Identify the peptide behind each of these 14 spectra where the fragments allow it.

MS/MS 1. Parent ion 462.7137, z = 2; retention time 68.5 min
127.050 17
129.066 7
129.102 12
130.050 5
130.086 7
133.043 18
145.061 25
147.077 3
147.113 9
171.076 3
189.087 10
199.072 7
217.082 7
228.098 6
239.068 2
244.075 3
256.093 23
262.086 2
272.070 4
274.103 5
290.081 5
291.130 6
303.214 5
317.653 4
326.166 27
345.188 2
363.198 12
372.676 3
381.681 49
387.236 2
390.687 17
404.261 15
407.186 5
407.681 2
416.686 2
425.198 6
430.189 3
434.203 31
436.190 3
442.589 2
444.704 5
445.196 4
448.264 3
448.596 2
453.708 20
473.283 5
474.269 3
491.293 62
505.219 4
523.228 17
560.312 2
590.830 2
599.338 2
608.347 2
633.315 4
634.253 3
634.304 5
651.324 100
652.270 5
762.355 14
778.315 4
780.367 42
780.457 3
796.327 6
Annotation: {"147.11": "y1 +K", "303.21": "y2 +R", "404.26": "y3 +T", "491.29": "y4 +S", "651.32": "y5 +C[+57.0215]", "326.17": "y5++", "780.37": "y6 +E", "390.69": "y6++", "434.20": "y7++ +S", "145.06": "b2 +GS", "274.10": "b3 +E", "778.32": "b7", "129.10": "y1-H2O", "130.09": "y1-NH3", "387.24": "y3-NH3", "473.28": "y4-H2O", "474.27": "y4-NH3", "633.32": "y5-H2O", "634.30": "y5-NH3", "317.65": "y5-NH3++", "762.36": "y6-H2O", "381.68": "y6-H2O++", "425.20": "y7-H2O++", "127.05": "b2-H2O", "256.09": "b3-H2O", "453.71": "precursor-H2O++", "171.08": "internal ST-H2O", "189.09": "internal ST", "199.07": "internal SE-H2O", "217.08": "internal SE", "262.09": "internal EC[+57.0215]-CO", "272.07": "internal EC[+57.0215]-H2O", "290.08": "internal EC[+57.0215]", "345.19": "internal STR", "505.22": "internal C[+57.0215]STR", "133.04": "imm. C(cam)"}
Possible sequences: {"GSEC[+57.0215]STRK": "firm"}
Matched intensity: 82%
Backbone bonds with an ion: 7 of 7
Measured neutral mass: 923.413 Da
Specificity: one end was not made by the enzyme

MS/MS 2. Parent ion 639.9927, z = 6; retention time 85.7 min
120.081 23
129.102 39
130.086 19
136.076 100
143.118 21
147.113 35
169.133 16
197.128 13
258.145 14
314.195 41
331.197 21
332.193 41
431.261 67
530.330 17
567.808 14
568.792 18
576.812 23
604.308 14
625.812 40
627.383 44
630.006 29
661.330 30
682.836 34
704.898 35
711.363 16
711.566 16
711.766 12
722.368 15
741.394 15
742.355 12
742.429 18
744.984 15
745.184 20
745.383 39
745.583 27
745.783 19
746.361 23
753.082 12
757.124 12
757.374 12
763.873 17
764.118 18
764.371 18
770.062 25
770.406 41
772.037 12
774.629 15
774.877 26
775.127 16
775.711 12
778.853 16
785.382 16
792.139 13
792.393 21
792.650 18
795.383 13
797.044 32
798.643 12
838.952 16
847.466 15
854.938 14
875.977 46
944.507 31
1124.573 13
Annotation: -
Possible sequences: unidentified
Measured neutral mass: 3833.913 Da

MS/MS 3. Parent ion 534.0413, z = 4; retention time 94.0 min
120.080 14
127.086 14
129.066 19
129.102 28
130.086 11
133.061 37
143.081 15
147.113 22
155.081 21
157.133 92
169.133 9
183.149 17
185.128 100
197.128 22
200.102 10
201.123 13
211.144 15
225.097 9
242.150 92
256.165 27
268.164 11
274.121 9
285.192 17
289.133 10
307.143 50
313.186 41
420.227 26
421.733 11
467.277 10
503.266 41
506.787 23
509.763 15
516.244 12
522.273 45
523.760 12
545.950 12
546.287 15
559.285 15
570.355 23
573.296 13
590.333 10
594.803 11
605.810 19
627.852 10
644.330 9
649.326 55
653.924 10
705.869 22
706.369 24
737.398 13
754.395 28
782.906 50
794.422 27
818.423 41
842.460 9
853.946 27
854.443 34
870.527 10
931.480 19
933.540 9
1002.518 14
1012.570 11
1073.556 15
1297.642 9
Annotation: {"147.11": "y1 +K", "307.14": "y2 +C[+57.0215]", "420.23": "y3 +L", "590.33": "y5 +AV", "737.40": "y6 +F", "794.42": "y7 +G", "931.48": "y8 +H", "1002.52": "y9 +A", "1073.56": "y10 +A", "605.81": "y11++ +H", "1297.64": "y12 +S", "649.33": "y12++", "705.87": "y13++ +L", "754.40": "y14++ +P", "503.27": "y14+++", "782.91": "y15++ +G", "522.27": "y15+++", "818.42": "y16++ +A", "545.95": "y16+++", "853.95": "y17++ +A", "129.07": "b2 +GA", "242.15": "b3 +L", "313.19": "b4 +A", "129.10": "y1-H2O", "130.09": "y1-NH3", "289.13": "y2-H2O", "285.19": "a4", "127.09": "internal GP-CO", "143.08": "internal AA", "155.08": "internal GP", "157.13": "internal AL-CO", "183.15": "internal PL-CO", "185.13": "internal AL", "200.10": "internal AAG", "201.12": "internal LS", "211.14": "internal PL", "225.10": "internal SH", "256.17": "internal ALA", "268.16": "internal GPL", "274.12": "internal LC[+57.0215]", "120.08": "imm. F", "546.29": "y16+++ isotope", "706.37": "y13++ isotope", "854.44": "y17++ isotope"}
Possible sequences: {"GALALAAGPLSHAAHGFAVLC[+57.0215]K picked at isotope +1": "firm"}
Matched intensity: 81%
Backbone bonds with an ion: 19 of 21
Measured neutral mass: 2132.136 Da (M+1 peak)

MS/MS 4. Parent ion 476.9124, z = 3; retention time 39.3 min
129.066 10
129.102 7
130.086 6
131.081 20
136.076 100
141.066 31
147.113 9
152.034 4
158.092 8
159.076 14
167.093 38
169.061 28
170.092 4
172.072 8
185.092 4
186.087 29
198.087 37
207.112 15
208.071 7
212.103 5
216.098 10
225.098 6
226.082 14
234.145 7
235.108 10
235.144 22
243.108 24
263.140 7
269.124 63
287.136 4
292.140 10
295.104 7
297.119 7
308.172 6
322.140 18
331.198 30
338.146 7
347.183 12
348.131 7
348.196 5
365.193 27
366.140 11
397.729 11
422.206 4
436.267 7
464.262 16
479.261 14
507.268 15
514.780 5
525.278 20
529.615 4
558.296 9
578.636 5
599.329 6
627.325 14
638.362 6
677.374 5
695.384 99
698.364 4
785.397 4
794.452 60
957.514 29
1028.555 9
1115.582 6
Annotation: {"147.11": "y1 +K", "234.15": "y2 +S", "331.20": "y3 +P", "525.28": "y4 +H[+57.0215]", "263.14": "y4++", "638.36": "y5 +I", "695.38": "y6 +G", "348.20": "y6++", "794.45": "y7 +V", "397.73": "y7++", "957.51": "y8 +Y", "479.26": "y8++", "1028.56": "y9 +A", "514.78": "y9++", "1115.58": "y10 +S", "558.30": "y10++", "186.09": "b2 +AN", "243.11": "b3 +G", "129.10": "y1-H2O", "130.09": "y1-NH3", "507.27": "y4-H2O", "677.37": "y6-H2O", "169.06": "b2-NH3", "225.10": "b3-H2O", "226.08": "b3-NH3", "297.12": "b4-NH3", "158.09": "a2", "129.07": "internal GA", "131.08": "internal AS-CO", "141.07": "internal AS-H2O", "159.08": "internal AS", "172.07": "internal NG", "185.09": "internal PS", "198.09": "internal GAS-H2O", "207.11": "internal AY-CO", "216.10": "internal GAS", "235.11": "internal AY", "287.14": "internal GASA", "292.14": "internal H[+57.0215]P", "308.17": "internal IH[+57.0215]", "322.14": "internal SAY", "365.19": "internal GIH[+57.0215]", "464.26": "internal VGIH[+57.0215]", "136.08": "imm. Y"}
Possible sequences: {"ANGASAYVGIH[+57.0215]PSK": "good"}
Matched intensity: 78%
Backbone bonds with an ion: 12 of 13
Measured neutral mass: 1427.715 Da

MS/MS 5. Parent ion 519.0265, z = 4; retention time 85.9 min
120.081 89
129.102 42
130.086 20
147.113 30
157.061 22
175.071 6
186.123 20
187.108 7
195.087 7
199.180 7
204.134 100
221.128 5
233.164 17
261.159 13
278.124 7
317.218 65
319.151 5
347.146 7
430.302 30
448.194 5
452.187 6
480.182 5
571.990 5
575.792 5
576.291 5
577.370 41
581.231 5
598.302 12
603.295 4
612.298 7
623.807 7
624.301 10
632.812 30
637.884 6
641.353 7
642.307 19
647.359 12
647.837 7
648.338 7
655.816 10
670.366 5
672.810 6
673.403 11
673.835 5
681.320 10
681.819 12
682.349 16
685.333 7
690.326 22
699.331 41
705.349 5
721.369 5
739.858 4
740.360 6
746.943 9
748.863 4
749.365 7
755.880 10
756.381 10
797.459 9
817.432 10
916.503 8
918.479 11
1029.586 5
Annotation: {"147.11": "y1 +K", "204.13": "y2 +G", "317.22": "y3 +I", "430.30": "y4 +I", "577.37": "y5 +F", "637.88": "y11++", "673.40": "y12++ +A", "797.46": "y14++ +TF", "480.18": "b5", "581.23": "b6 +T", "642.31": "b12++", "699.33": "b13++ +N", "748.86": "b14++ +V", "129.10": "y1-H2O", "130.09": "y1-NH3", "186.12": "y2-H2O", "187.11": "y2-NH3", "690.33": "b13-H2O++", "739.86": "b14-H2O++", "175.07": "a2", "452.19": "a5", "195.09": "internal GH", "233.16": "internal FI-CO", "261.16": "internal FI", "278.12": "internal T[-18.0106]GH", "120.08": "imm. F", "740.36": "b14-H2O++ isotope", "749.37": "b14++ isotope"}
Possible sequences: {"DST[-18.0106]GHTFATRLNNVFIIGK": "speculative", "D[-18.0106]STGHTFATRLNNVFIIGK": "speculative", "DS[-18.0106]TGHTFATRLNNVFIIGK": "speculative"}
These differ only in where the modification sits.
Measured neutral mass: 2072.077 Da

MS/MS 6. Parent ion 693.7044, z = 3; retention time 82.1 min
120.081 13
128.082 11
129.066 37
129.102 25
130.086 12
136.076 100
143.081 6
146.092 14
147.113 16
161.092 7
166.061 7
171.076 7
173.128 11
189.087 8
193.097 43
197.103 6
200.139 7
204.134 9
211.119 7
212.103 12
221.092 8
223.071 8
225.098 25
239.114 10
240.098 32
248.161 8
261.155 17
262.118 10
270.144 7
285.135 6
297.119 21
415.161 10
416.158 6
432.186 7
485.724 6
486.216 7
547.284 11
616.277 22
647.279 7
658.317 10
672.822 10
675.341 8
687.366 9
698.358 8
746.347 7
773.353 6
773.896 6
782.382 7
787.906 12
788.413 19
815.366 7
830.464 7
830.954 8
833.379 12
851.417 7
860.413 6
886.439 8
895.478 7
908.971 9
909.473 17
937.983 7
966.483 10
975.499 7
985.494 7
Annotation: {"147.11": "y1 +K", "204.13": "y2 +G", "261.16": "y3 +G", "787.91": "b13++", "908.97": "b15++ +LE", "129.10": "y1-H2O", "130.09": "y1-NH3", "120.08": "imm. F", "788.41": "b13++ isotope", "909.47": "b15++ isotope"}
Possible sequences: {"RDIPC[+57.0215]IFRISTSQLEGGK picked at isotope +2": "tentative"}
Measured neutral mass: 2078.091 Da (M+2 peak)

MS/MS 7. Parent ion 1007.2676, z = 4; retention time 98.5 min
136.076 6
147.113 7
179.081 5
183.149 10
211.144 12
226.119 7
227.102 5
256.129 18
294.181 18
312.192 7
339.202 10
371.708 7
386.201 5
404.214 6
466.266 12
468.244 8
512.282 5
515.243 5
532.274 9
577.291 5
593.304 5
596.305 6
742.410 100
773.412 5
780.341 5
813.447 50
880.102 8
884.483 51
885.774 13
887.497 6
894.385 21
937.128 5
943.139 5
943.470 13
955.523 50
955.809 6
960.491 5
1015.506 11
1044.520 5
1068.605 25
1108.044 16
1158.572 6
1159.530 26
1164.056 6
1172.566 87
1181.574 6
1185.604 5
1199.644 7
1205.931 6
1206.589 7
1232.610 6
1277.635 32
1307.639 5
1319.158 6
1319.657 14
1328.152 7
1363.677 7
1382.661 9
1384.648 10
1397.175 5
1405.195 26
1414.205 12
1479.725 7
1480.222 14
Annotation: {"147.11": "y1 +K", "404.21": "y3 +EQ", "532.27": "y4 +Q", "742.41": "y6 +PL", "371.71": "y6++", "813.45": "y7 +A", "884.48": "y8 +A", "955.52": "y9 +A", "1068.61": "y10 +L", "1199.64": "y11 +M", "780.34": "b6", "894.39": "b7 +N", "1159.53": "b10 +PPA", "1384.65": "b12 +PQ", "1015.51": "b18++", "1108.04": "b20++ +GQ", "1172.57": "b21++ +E", "1277.64": "b23++ +PL", "1328.15": "b24++ +T", "885.77": "b24+++", "1363.68": "b25++ +A", "1414.21": "b26++ +T", "943.14": "b26+++", "1479.73": "b27++ +M", "386.20": "y3-H2O", "515.24": "y4-NH3", "1164.06": "b21-NH3++", "1319.16": "b24-H2O++", "1319.66": "b24-NH3++", "1405.20": "b26-H2O++", "179.08": "a1", "183.15": "internal PL-CO", "211.14": "internal PL", "226.12": "internal PQ", "227.10": "internal EP", "294.18": "internal PLT-H2O", "312.19": "internal PLT", "339.20": "internal PLQ", "468.24": "internal QEPL", "596.31": "internal PLQEQ", "136.08": "imm. Y", "943.47": "b26+++ isotope", "1480.22": "b27++ isotope"}
Possible sequences: {"[+43.0058]-YTANMRNPPAPQPAVHIQGQEPLTATMLAAAPLQEQK": "fair"}
Measured neutral mass: 4025.041 Da

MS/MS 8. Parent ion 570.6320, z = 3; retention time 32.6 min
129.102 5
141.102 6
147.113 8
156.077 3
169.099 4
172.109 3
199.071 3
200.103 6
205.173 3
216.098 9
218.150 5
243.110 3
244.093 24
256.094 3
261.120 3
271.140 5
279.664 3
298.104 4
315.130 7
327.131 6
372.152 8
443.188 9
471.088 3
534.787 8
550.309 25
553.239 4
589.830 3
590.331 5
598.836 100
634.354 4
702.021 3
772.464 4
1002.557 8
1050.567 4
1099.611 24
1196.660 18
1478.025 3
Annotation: {"147.11": "y1 +K", "218.15": "y2 +A", "772.46": "y7", "1002.56": "y9 +TE", "1099.61": "y10 +P", "550.31": "y10++", "1196.66": "y11 +P", "598.84": "y11++", "634.35": "y12++ +A", "244.09": "b2 +[+57.0215]-AD", "372.15": "b3 +Q", "443.19": "b4 +A", "129.10": "y1-H2O", "589.83": "y11-H2O++", "216.10": "a2", "141.10": "internal AP-CO", "169.10": "internal AP", "172.11": "internal QA-CO", "200.10": "internal QA", "271.14": "internal QAA", "315.13": "internal DQA"}
Possible sequences: {"[+57.0215]-ADQAAPPTETRPTVAK": "fair", "AD[+57.0215]QAAPPTETRPTVAK": "speculative"}
These differ only in where the modification sits.
Measured neutral mass: 1708.874 Da

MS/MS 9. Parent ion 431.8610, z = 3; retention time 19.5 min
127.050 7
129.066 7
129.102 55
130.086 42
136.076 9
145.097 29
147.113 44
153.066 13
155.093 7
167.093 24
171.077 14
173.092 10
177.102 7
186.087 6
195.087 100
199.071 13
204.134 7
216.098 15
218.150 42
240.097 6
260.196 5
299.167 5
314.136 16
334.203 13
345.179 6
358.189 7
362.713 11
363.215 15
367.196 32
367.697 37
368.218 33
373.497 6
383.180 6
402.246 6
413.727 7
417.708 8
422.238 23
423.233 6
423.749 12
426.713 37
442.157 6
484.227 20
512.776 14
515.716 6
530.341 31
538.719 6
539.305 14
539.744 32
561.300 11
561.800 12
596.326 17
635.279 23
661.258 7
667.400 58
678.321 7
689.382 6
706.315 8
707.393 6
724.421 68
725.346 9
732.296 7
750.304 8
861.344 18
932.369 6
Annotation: {"147.11": "y1 +K", "218.15": "y2 +A", "345.18": "y6++", "426.71": "y7++ +Y", "484.23": "y8++ +D", "199.07": "b2 +DT[-18.0106]", "442.16": "b4 +QD", "538.72": "b9++", "129.10": "y1-H2O", "130.09": "y1-NH3", "417.71": "y7-H2O++", "539.74": "y9-NH3++", "171.08": "a2", "136.08": "imm. Y"}
Possible sequences: {"DT[-18.0106]QDYRDAEAK": "tentative", "D[-18.0106]TQDYRDAEAK": "tentative"}
These differ only in where the modification sits.
Measured neutral mass: 1292.561 Da

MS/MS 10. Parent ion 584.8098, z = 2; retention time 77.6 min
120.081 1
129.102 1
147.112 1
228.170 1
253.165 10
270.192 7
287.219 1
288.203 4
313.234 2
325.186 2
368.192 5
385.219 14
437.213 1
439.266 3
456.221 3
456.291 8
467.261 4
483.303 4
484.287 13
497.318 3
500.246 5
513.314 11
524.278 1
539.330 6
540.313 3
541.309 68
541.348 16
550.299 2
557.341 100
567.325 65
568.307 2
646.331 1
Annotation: -
Possible sequences: not identified
Measured neutral mass: 1167.605 Da

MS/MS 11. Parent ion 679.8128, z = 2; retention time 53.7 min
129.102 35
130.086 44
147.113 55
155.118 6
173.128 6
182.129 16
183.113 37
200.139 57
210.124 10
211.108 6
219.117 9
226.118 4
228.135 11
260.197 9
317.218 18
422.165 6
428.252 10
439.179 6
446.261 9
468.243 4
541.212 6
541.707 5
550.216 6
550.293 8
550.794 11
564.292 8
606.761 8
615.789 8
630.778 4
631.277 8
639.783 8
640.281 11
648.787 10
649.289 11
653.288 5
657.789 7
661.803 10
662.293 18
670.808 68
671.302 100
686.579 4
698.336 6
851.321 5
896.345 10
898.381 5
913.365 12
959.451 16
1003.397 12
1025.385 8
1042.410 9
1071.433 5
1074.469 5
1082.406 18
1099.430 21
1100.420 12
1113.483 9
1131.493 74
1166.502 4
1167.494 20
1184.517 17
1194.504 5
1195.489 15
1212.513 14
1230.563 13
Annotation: {"147.11": "y1 +K", "260.20": "y2 +L", "317.22": "y3 +G", "446.26": "y4 +E", "698.34": "y6 +TE[+21.9819]", "959.45": "y8 +NF", "1074.47": "y9 +D", "1131.49": "y10 +G", "1230.56": "y11 +V", "615.79": "y11++", "228.14": "b2 +QV", "913.37": "b8", "1042.41": "b9 +E", "1099.43": "b10 +G", "1212.51": "b11 +L", "129.10": "y1-H2O", "130.09": "y1-NH3", "428.25": "y4-H2O", "1113.48": "y10-H2O", "210.12": "b2-H2O", "211.11": "b2-NH3", "896.35": "b8-NH3", "1025.39": "b9-NH3", "1082.41": "b10-NH3", "1194.50": "b11-H2O", "1195.49": "b11-NH3", "200.14": "a2", "1071.43": "a10", "1184.52": "a11", "670.81": "precursor-H2O++", "671.30": "precursor-NH3++"}
Possible sequences: {"QVGDNFTEEGLK with a sodium ion in place of a proton (+21.982 Da) (unlocalised)": "good"}
Measured neutral mass: 1357.611 Da

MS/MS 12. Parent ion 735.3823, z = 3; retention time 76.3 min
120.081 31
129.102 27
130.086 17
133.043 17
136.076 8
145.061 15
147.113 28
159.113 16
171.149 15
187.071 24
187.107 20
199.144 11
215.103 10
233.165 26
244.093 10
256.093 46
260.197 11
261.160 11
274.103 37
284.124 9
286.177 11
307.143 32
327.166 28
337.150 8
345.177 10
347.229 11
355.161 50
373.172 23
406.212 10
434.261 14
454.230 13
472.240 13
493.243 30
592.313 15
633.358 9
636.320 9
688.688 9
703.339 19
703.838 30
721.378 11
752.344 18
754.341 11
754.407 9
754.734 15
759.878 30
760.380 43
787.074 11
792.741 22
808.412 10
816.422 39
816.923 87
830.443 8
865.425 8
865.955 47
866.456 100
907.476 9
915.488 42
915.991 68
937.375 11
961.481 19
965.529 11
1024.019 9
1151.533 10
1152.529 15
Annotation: {"147.11": "y1 +K", "260.20": "y2 +L", "347.23": "y3 +S", "434.26": "y4 +S", "633.36": "y6 +AQ", "961.48": "y9 +PC[+57.0215]A", "703.34": "y12++ +C[+57.0215]RQ", "759.88": "y13++ +L", "816.42": "y14++ +L", "865.96": "y15++ +V", "915.49": "y16++ +V", "187.07": "b2 +AD", "274.10": "b3 +S", "373.17": "b4 +V", "472.24": "b5 +V", "129.10": "y1-H2O", "130.09": "y1-NH3", "256.09": "b3-H2O", "355.16": "b4-H2O", "454.23": "b5-H2O", "345.18": "a4", "286.18": "internal SVV", "133.04": "imm. C(cam)", "703.84": "y12++ isotope", "760.38": "y13++ isotope", "816.92": "y14++ isotope", "866.46": "y15++ isotope", "915.99": "y16++ isotope"}
Possible sequences: {"ADSVVVLLC[+57.0215]RQPC[+57.0215]AAQSSLK picked at isotope +2": "good"}
Matched intensity: 63%
Backbone bonds with an ion: 13 of 19
Measured neutral mass: 2203.125 Da (M+2 peak)

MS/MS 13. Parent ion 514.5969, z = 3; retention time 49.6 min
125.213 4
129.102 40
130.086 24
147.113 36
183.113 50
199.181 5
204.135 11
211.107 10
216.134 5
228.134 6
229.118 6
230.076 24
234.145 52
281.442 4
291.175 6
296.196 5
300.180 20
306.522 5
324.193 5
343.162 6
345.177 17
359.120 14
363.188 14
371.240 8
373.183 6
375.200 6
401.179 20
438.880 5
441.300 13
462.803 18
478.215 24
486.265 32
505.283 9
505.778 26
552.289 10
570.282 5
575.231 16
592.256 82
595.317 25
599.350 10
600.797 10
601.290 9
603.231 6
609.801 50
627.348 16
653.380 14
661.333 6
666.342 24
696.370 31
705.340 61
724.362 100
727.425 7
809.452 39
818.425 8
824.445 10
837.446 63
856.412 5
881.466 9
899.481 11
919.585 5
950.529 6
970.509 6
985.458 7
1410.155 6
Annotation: {"147.11": "y1 +K", "234.15": "y2 +S", "363.19": "y3 +E", "478.22": "y4 +D", "592.26": "y5 +N", "705.34": "y6 +I", "818.43": "y7 +I", "552.29": "y9++ +RE", "609.80": "y10++ +D", "666.34": "y11++ +I", "211.11": "b2 +[-18.0106]-EV", "324.19": "b3 +I", "595.32": "b5 +DR", "724.36": "b6 +E", "837.45": "b7 +I", "950.53": "b8 +I", "129.10": "y1-H2O", "130.09": "y1-NH3", "216.13": "y2-H2O", "345.18": "y3-H2O", "575.23": "y5-NH3", "600.80": "y10-H2O++", "601.29": "y10-NH3++", "183.11": "a2", "296.20": "a3", "696.37": "a6", "809.45": "a7", "228.13": "internal IN", "229.12": "internal ID", "230.08": "internal ND", "343.16": "internal IND", "359.12": "internal NDE", "401.18": "internal DRE"}
Possible sequences: {"[-18.0106]-EVIDREIINDESK": "fair"}
Measured neutral mass: 1540.769 Da

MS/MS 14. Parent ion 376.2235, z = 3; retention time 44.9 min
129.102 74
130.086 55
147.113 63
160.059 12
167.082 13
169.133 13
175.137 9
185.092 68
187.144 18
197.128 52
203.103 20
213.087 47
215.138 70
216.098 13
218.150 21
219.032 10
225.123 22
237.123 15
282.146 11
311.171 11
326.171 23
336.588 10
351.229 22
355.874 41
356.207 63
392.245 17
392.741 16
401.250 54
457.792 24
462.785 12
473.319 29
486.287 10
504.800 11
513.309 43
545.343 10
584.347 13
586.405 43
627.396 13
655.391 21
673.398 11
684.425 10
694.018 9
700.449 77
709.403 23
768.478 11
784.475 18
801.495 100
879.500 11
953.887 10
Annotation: {"147.11": "y1 +K", "218.15": "y2 +A", "473.32": "y4 +RV", "586.41": "y5 +L", "700.45": "y6 +N", "801.50": "y7 +T", "401.25": "y7++", "457.79": "y8++ +L", "513.31": "y9++ +E[-18.0106]", "213.09": "b2 +TE[-18.0106]", "326.17": "b3 +L", "129.10": "y1-H2O", "130.09": "y1-NH3", "784.48": "y7-NH3", "392.25": "y7-H2O++", "392.74": "y7-NH3++", "504.80": "y9-NH3++", "185.09": "a2", "187.14": "internal LT-CO", "197.13": "internal E[-18.0106]L-CO", "215.14": "internal LT", "216.10": "internal TN", "225.12": "internal E[-18.0106]L"}
Possible sequences: {"TE[-18.0106]LTNLRVAK": "fair", "T[-18.0106]ELTNLRVAK": "speculative"}
These differ only in where the modification sits.
Measured neutral mass: 1125.649 Da

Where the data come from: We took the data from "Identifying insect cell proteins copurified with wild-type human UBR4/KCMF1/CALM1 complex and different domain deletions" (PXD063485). The biological source of the sample is Trichoplusia ni. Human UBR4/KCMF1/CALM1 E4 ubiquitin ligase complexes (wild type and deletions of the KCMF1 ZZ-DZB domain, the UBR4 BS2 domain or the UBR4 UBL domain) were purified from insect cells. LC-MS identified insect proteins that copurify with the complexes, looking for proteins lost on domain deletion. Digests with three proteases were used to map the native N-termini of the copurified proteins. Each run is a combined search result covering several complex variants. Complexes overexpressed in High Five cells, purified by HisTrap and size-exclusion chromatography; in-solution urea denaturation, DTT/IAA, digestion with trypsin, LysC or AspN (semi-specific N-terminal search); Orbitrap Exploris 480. Conditions of this sample: strain: High Five cells; material: purified recombinant human UBR4/KCMF1/CALM1 complex with copurified insect proteins; extract: HisTrap affinity and size-exclusion purification. enzyme=trypsin. Instrument used: Orbitrap Exploris 480. Fragmentation used: HCD.